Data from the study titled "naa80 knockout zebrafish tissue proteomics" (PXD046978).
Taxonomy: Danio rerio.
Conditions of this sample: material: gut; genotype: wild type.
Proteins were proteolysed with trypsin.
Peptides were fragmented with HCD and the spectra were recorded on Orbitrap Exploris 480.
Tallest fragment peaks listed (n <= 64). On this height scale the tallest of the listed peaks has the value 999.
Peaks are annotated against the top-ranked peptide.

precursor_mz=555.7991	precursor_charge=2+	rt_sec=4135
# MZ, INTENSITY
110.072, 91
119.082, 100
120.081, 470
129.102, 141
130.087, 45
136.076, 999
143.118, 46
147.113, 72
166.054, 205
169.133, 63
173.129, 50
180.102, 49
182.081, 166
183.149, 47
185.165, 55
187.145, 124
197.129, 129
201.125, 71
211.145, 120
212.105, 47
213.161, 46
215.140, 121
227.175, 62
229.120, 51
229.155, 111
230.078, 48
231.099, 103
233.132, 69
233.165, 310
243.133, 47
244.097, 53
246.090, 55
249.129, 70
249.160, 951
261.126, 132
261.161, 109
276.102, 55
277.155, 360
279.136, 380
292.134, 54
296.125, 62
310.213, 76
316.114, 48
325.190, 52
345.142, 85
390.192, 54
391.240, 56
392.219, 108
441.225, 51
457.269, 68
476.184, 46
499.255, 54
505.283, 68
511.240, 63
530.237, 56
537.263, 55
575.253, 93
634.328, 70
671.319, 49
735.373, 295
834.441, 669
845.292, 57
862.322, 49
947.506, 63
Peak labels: {"y1": 147.11, "y3": 391.24, "y4": 505.28, "y5": 634.33, "y6": 735.37, "y7": 834.44, "b2": 277.16, "y1-18": 129.10, "y1-17": 130.09, "a2": 249.16, "internal VT-28": 173.13, "internal IV-28": 185.17, "internal VT": 201.13, "internal IV": 213.16, "internal TE": 231.10, "internal NM": 246.09, "internal TEN": 345.14, "internal TENM": 476.18, "Imm-Y": 136.08}
Likeliest peptide: YIVTENMLK (near certain, 99%)
Modified residues: none
Molecular formula: C50H83N11O15S
Theoretical neutral mass: 1109.5791 Da
Precursor mass error: +4.1 ppm
Matched intensity: 49%
Taxon: Danio rerio
Precursor neutral mass: 1109.584 Da
Residues whose order the peaks leave open: Y1-I2, M7-L8